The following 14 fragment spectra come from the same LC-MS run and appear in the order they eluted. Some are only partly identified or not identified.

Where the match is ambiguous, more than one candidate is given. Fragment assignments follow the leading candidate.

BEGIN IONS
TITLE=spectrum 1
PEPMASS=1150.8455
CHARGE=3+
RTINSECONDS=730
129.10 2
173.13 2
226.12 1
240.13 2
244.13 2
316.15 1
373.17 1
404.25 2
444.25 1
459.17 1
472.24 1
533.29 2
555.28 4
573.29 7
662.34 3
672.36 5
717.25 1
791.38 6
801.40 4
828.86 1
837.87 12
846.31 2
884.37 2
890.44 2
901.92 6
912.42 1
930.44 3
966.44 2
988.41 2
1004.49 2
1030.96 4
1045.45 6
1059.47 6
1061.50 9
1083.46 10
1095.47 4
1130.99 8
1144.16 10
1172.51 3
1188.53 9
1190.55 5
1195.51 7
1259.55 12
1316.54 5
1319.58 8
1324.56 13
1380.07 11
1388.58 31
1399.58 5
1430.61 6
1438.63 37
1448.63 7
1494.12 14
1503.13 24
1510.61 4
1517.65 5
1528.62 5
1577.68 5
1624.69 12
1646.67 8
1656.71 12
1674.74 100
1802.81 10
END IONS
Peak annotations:
- 404.25: y3 +KEK
- 533.29: y4 +E
- 662.34: y5 +E
- 791.38: y6 +E
- 890.44: y7 +V
- 1004.49: y8 +N
- 1061.50: y9 +G
- 1190.55: y10 +E
- 1319.58: y11 +E
- 1448.63: y12 +E
- 1577.68: y13 +E
- 1674.74: y14 +P
- 837.87: y14++
- 1802.81: y15 +K
- 901.92: y15++
- 966.44: y16++ +E
- 1030.96: y17++ +E
- 1095.47: y18++ +E
- 1130.99: y19++ +A
- 1195.51: y20++ +E
- 1324.56: y22++ +EE
- 1438.63: y24++ +VE
- 1503.13: y25++ +E
- 1624.69: y27++ +DK
- 1083.46: y27+++
- 316.15: b3 +TVD
- 444.25: b4 +K
- 573.29: b5 +E
- 672.36: b6 +V
- 801.40: b7 +E
- 930.44: b8 +E
- 1059.47: b9 +E
- 1188.53: b10 +E
- 1259.55: b11 +A
- 1388.58: b12 +E
- 1517.65: b13 +E
- 1646.67: b14 +E
- 129.10: y1-H2O
- 1430.61: y12-H2O
- 1656.71: y14-H2O
- 828.86: y14-H2O++
- 1380.07: y23-H2O++
- 1494.12: y25-H2O++
- 555.28: b5-H2O
- 912.42: b8-H2O
- 173.13: a2
- 1144.16: precursor-H2O+++
- 244.13: int(DK)
- 373.17: int(DKE)
- 459.17: int(EEEA)
- 472.24: int(VDKE)
ID: TVDKEVEEEEAEEEKPEEEEGNVEEEKEK isolated at M+2
Match probability: 0.99
PTMs: none
Molecular formula: C141H222N34O66
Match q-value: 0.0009

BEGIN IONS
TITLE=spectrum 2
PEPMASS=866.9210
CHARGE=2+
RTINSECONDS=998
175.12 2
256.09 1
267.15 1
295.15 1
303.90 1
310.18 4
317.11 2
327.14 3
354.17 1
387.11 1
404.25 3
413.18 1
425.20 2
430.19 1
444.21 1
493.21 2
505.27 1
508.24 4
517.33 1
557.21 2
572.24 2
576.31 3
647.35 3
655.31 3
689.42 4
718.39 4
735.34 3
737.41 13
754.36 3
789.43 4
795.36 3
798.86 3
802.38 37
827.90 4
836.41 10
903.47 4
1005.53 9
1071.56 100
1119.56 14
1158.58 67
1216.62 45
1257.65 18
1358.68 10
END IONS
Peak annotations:
- 175.12: y1 +R
- 505.27: y5
- 576.31: y6 +A
- 647.35: y7 +A
- 718.39: y8 +A
- 789.43: y9 +A
- 903.47: y10 +N
- 1071.56: y12 +PA
- 1158.58: y13 +S
- 1257.65: y14 +V
- 1358.68: y15 +T
- 354.17: int(PANA)
ID: MAN[Deamidated]GTVSPANAAAAASTAR
Match probability: 0.55
Runners-up: MANGTVSPANAAAAASTAR isolated at M+1, 0.35
The extra dalton could be deamidation or an isotope peak.

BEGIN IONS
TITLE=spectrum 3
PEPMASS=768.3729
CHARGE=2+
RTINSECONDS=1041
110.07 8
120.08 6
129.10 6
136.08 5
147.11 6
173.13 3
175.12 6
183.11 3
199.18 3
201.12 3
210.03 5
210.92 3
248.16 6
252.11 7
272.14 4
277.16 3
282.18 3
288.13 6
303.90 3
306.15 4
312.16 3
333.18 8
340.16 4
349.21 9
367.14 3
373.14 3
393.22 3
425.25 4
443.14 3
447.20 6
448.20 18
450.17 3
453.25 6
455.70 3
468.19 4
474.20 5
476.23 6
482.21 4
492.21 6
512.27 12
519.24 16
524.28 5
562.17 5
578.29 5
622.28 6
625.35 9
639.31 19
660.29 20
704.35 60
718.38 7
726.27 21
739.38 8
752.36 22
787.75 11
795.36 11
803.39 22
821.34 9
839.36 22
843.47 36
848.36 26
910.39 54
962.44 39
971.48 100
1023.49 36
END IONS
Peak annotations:
- 147.11: y1 +K
- 248.16: y2 +T
- 349.21: y3 +T
- 512.27: y4 +Y
- 625.35: y5 +L
- 252.11: b2 +HN
- 367.14: b3 +D
- 468.19: b4 +T
- 726.27: b6 +EE
- 839.36: b7 +I
- 910.39: b8 +A
- 455.70: b8++
- 1023.49: b9 +L
- 129.10: y1-H2O
- 450.17: b4-H2O
- 821.34: b7-H2O
- 110.07: imm. H
- 136.08: imm. Y
ID: HNDTEEIALYTTK isolated at M+1
Match probability: 0.99
PTMs: none
Molecular formula: C66H103N17O25
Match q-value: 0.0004

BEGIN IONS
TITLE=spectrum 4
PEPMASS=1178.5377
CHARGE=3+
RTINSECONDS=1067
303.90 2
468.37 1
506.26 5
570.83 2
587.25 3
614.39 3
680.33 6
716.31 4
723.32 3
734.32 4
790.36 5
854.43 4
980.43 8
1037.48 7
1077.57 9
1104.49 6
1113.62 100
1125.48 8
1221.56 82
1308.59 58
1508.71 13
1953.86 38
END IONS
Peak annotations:
- 506.26: y4
- 1221.56: y11
- 1308.59: y12 +S
- 1508.71: y14 +SL
- 1953.86: y19
- 680.33: b7
- 980.43: b10 +NAD
- 1037.48: b11 +G
- 790.36: b18++
- 1104.49: b25-NH3++
ID: GLSDGLHNADGGGGDGKAPSSSSSLSPSSSELDETTR isolated at M+1
Match probability: 0.60

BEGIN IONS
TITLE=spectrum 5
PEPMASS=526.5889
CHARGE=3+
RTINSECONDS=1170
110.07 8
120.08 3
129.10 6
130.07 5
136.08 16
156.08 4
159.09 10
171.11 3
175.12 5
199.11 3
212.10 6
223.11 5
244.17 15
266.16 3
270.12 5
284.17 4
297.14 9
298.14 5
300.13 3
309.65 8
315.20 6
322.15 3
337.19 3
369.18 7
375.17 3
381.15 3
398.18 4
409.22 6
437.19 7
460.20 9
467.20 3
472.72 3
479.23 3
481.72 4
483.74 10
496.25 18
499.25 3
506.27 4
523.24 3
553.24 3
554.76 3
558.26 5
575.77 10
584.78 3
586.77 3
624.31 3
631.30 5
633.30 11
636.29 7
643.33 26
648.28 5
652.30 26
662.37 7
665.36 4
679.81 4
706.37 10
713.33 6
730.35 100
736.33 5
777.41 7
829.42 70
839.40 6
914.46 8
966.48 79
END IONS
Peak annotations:
- 175.12: y1 +R
- 409.22: y3 +YA
- 496.25: y4 +S
- 643.33: y5 +F
- 730.35: y6 +S
- 829.42: y7 +V
- 966.48: y8 +H
- 483.74: y8++
- 584.78: y9++ +W[Oxidation]
- 633.30: y10++ +P
- 199.11: b2 +TP
- 375.17: b6++
- 479.23: y4-NH3
- 713.33: y6-NH3
- 575.77: y9-H2O++
- 624.31: y10-H2O++
- 171.11: a2
- 212.10: int(PN)
- 300.13: int(PW[Oxidation])
- 437.19: int(PW[Oxidation]H)
- 110.07: imm. H
- 120.08: imm. F
- 136.08: imm. Y
- 159.09: imm. W
ID: TPNPW[Oxidation]HVSFSYAR
Match probability: 0.75

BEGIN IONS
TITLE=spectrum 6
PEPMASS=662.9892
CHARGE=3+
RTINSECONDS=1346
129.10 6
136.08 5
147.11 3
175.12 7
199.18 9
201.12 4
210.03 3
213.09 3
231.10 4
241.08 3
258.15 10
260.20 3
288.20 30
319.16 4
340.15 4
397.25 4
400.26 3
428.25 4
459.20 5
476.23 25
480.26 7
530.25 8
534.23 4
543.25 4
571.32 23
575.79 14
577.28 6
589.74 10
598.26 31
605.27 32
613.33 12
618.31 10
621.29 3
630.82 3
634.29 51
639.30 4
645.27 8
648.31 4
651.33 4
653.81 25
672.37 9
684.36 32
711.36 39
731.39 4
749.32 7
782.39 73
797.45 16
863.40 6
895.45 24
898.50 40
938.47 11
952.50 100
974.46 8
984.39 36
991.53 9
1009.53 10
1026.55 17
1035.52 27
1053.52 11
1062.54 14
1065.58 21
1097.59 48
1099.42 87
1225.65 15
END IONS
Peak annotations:
- 147.11: y1 +K
- 260.20: y2 +L
- 397.25: y3 +H
- 613.33: y5 +SE
- 684.36: y6 +A
- 797.45: y7 +I
- 898.50: y8 +T
- 1026.55: y9 +Q
- 1097.59: y10 +A
- 1225.65: y12 +GA
- 129.10: y1-H2O
- 1009.53: y9-NH3
- 241.08: b2-H2O
- 340.15: b3-H2O
- 231.10: a2
ID: EEVDDTAGAAQTIASEHLK isolated at M+2
Match probability: 0.99
PTMs: none
Molecular formula: C82H133N23O34
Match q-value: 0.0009

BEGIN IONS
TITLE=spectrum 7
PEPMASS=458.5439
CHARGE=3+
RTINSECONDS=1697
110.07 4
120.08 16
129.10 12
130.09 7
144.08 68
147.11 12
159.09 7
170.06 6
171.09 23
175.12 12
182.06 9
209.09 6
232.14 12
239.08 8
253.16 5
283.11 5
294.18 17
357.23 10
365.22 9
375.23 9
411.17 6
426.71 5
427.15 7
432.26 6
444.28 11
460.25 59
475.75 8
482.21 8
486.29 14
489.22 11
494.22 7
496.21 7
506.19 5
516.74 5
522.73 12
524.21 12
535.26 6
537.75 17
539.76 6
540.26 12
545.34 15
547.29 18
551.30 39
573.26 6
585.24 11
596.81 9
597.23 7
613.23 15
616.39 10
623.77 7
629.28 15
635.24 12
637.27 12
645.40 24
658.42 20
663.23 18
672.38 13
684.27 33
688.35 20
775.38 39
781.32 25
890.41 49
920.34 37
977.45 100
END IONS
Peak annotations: none made
ID: unidentified

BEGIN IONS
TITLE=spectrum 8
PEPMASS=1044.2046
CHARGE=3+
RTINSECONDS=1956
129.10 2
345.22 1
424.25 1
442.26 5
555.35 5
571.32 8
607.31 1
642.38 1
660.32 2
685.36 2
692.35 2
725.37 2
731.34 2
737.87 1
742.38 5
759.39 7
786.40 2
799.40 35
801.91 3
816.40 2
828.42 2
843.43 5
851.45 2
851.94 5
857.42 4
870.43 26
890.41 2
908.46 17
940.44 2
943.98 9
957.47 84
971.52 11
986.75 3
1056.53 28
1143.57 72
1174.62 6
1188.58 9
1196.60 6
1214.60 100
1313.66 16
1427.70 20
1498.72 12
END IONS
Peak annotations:
- 345.22: y3 +IGR
- 571.32: y5 +PE
- 685.36: y6 +N
- 742.38: y7 +G
- 799.40: y8 +G
- 870.43: y9 +A
- 957.47: y10 +S
- 1056.53: y11 +V
- 1143.57: y12 +S
- 1214.60: y13 +A
- 1313.66: y14 +V
- 1427.70: y15 +N
- 442.26: b4
- 555.35: b5 +I
- 642.38: b6 +S
- 971.52: b9 +TEV
- 759.39: b14++
- 851.45: b16++ +LA
- 908.46: b17++ +N
- 940.44: y10-NH3
- 1196.60: y13-H2O
- 424.25: b4-H2O
ID: ALKEISTEVKDSTDLANVASVSAGGNPEIGR isolated at M+2
Match probability: 0.99
PTMs: none
Molecular formula: C131H222N38O50
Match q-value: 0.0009

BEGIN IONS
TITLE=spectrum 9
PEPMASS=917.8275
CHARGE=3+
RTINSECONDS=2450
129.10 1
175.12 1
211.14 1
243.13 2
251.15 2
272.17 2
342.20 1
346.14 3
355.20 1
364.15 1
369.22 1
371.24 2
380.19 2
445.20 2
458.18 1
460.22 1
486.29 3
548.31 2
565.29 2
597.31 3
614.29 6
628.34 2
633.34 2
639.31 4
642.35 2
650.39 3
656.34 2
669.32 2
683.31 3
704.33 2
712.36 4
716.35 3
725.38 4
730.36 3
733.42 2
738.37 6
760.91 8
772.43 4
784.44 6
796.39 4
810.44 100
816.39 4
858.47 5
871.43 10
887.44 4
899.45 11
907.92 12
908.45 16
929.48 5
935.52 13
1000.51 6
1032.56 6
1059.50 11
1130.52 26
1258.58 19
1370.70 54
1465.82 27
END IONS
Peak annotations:
- 486.29: y4
- 730.36: y6 +DE
- 858.47: y7 +K
- 929.48: y8 +A
- 1000.51: y9 +A
- 628.34: y12++ +AAL
- 1465.82: y14 +PI
- 733.42: y14++
- 251.15: b2 +IH
- 380.19: b3 +E
- 614.29: b5 +YA
- 871.43: b8 +SIG
- 129.10: y1-H2O
- 371.24: y3-H2O
- 712.36: y6-H2O
- 548.31: y10-H2O++
- 810.44: y16-H2O++
- 683.31: b6-H2O
- 796.39: b7-H2O
- 211.14: int(PI)
- 243.13: int(LE)
- 346.14: int(EYA-H2O)
- 364.15: int(EYA)
ID: IHEYASIGLAGATPIAALAAKDEPLEK isolated at M+2
Match probability: 0.90
PTMs: none
Molecular formula: C124H201N31O39
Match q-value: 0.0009

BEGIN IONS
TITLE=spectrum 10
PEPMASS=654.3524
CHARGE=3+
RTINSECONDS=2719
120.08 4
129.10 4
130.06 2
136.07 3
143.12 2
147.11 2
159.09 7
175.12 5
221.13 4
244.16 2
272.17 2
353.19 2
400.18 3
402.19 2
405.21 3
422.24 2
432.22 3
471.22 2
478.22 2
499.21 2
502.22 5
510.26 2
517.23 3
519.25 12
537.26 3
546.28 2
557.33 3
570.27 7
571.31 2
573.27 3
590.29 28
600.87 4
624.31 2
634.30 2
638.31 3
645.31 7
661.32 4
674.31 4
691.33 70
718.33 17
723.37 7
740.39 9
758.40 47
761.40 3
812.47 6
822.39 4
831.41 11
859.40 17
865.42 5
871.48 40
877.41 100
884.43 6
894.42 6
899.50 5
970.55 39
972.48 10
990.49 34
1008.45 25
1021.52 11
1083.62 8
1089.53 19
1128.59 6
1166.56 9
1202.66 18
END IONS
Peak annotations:
- 175.12: y1 +R
- 405.21: y3 +TE
- 519.25: y4 +N
- 590.29: y5 +A
- 691.33: y6 +T
- 877.41: y7 +W
- 990.49: y8 +L
- 1202.66: y10 +IV
- 402.19: b5
- 517.23: b6 +D
- 645.31: b7 +K
- 758.40: b8 +I
- 871.48: b9 +I
- 970.55: b10 +V
- 502.22: y4-NH3
- 674.31: y6-NH3
- 859.40: y7-H2O
- 972.48: y8-H2O
- 499.21: b6-H2O
- 740.39: b8-H2O
- 159.09: imm. W
ID: ASSGVDKIIVLWTANTER isolated at M+1
Match probability: 0.99
PTMs: none
Molecular formula: C86H142N24O28
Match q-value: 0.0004

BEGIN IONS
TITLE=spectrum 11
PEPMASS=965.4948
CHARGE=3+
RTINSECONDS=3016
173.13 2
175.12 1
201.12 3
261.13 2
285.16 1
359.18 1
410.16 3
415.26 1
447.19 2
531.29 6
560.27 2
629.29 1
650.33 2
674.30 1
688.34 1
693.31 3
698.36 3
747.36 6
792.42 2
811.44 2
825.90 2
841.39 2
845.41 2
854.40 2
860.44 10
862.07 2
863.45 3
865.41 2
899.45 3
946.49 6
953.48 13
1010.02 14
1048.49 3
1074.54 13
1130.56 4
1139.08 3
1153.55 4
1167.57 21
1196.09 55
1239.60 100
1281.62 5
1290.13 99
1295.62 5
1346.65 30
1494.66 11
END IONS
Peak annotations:
- 175.12: y1 +R
- 531.29: y4 +EVQ
- 747.36: y6 +TD
- 860.44: y7 +L
- 825.90: y13++
- 953.48: y16++ +AAL
- 1010.02: y17++ +L
- 1074.54: y18++ +E
- 1139.08: y19++ +E
- 1167.57: y20++ +G
- 1196.09: y21++ +G
- 1239.60: y22++ +S
- 1290.13: y23++ +T
- 1346.65: y24++ +L
- 201.12: b2 +SL
- 415.26: b4 +LT
- 629.29: y5-NH3
- 1130.56: y19-NH3++
- 1281.62: y23-NH3++
- 173.13: a2
ID: SLLTSGGEELAALREENYVLTDEVQR isolated at M+2
Match probability: 0.99
PTMs: none
Molecular formula: C123H202N34O46
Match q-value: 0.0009

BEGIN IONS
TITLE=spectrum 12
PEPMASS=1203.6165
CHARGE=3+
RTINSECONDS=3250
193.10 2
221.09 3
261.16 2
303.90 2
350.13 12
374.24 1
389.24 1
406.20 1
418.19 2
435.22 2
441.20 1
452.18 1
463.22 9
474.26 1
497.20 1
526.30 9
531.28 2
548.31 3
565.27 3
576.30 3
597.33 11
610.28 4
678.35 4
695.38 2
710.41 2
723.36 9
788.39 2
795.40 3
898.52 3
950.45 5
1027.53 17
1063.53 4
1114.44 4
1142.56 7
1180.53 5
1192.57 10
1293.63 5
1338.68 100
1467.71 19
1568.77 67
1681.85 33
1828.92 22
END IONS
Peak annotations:
- 389.24: y3 +LEK
- 526.30: y4 +H
- 597.33: y5 +A
- 710.41: y6 +I
- 1027.53: y9 +EST
- 1142.56: y10 +D
- 1338.68: y12 +PV
- 1467.71: y13 +E
- 1568.77: y14 +T
- 1681.85: y15 +L
- 1828.92: y16 +F
- 193.10: int(GY-CO)
- 221.09: int(GY)
- 261.16: int(LF)
- 350.13: int(GYE)
- 374.24: int(ILF)
- 406.20: int(YEI)
- 441.20: int(EPVD)
- 463.22: int(GYEI)
ID: ASPFVEKLMAKGYEILFLTEPVDESTIAHLEK isolated at M+3
Match probability: 0.90
PTMs: none
Molecular formula: C166H261N37O50S
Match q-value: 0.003

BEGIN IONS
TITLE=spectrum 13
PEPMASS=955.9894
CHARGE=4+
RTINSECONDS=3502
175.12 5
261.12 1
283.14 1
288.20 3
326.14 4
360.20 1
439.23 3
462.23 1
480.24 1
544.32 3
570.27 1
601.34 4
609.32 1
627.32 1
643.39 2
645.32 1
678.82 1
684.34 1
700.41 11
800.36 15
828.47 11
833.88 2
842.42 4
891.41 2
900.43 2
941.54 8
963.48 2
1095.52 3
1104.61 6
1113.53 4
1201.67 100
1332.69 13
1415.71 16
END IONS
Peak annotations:
- 175.12: y1 +R
- 360.20: y3 +GQ
- 544.32: y5 +AL
- 643.39: y6 +V
- 700.41: y7 +G
- 828.47: y8 +Q
- 941.54: y9 +I
- 1104.61: y10 +Y
- 1201.67: y11 +P
- 601.34: y11++
- 1332.69: y12 +M
- 900.43: b8
- 833.88: b16-NH3++
- 283.14: a2
- 261.12: int(PY)
- 326.14: int(PNN)
- 462.23: int(YIQG)
- 570.27: int(PNNLM)
ID: YFNPIGAHPSGEIGENPVGIPNNLMPYIQGVALGQR isolated at M+1
Match probability: 0.60
Runners-up: YFNPIGAHPSGEIGEN[Deamidated]PVGIPNNLMPYIQGVALGQR, 0.15; YFNPIGAHPSGEIGENPVGIPN[Deamidated]NLMPYIQGVALGQR, 0.05; YFNPIGAHPSGEIGENPVGIPNN[Deamidated]LMPYIQGVALGQR, 0.05
The extra dalton could be deamidation or an isotope peak.

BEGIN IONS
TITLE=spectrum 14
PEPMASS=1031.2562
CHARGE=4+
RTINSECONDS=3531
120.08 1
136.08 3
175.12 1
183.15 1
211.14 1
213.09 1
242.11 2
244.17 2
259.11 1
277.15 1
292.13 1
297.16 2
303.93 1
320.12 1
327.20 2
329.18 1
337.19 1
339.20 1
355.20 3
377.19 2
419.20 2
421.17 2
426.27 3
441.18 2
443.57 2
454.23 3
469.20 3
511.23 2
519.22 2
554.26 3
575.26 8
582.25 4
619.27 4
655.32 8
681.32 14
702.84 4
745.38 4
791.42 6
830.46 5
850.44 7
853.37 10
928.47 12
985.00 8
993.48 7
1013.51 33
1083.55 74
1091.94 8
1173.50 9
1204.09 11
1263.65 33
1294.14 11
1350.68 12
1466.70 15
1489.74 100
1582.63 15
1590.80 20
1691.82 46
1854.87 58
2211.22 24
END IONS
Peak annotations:
- 175.12: y1 +R
- 850.44: y7
- 1013.51: y8 +Y
- 1263.65: y10 +HI
- 1489.74: y12 +PE
- 745.38: y12++
- 1590.80: y13 +T
- 1691.82: y14 +T
- 1854.87: y15 +Y
- 1083.55: y18++ +PTI
- 582.25: b5
- 681.32: b6 +V
- 853.37: b8 +N[Deamidated]G
- 554.26: a5
- 277.15: int(LY)
- 292.13: int(YQ)
- 320.12: int(TM[Oxidation]A)
- 421.17: int(YQE)
- 120.08: imm. F
- 136.08: imm. Y
ID: YVTM[Oxidation]AVN[Deamidated]GPAQSSVLYQEPTIYTTPEHIYALC[Carbamidomethyl]AFLR isolated at M+1
Match probability: 0.85
PTMs: oxidation on M4, deamidation on N7 and carbamidomethylation on C32
Molecular formula: C187H282N44O57S2

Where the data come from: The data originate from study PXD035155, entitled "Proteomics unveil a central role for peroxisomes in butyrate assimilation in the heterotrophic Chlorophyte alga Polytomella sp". Sampled organism(s): Polytomella sp. SAG 198.80. Recorded for this sample: strain: SAG 198.80; material: cells; medium: HAP medium with acetate (1 gC/L); time: exponential growth phase. Protease used: trypsin. Source instrument: Q Exactive HF.